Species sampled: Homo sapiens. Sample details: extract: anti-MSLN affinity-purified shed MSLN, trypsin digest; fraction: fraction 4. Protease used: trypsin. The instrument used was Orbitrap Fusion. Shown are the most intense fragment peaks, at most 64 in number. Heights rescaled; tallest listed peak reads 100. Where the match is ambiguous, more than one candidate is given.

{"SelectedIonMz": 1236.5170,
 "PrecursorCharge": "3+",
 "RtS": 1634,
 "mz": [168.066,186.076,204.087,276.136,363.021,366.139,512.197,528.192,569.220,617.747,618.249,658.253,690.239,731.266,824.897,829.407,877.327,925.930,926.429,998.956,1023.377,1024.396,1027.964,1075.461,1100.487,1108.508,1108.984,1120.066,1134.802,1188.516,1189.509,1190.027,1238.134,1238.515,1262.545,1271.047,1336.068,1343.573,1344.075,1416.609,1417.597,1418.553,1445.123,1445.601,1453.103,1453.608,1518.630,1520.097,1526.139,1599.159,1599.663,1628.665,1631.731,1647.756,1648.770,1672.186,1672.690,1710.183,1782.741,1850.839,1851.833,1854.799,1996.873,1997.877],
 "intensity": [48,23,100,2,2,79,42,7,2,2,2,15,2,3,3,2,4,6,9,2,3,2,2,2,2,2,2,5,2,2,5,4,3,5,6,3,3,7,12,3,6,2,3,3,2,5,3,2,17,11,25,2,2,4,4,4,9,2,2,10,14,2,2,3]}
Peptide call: none found
Observed mass: 3706.529 Da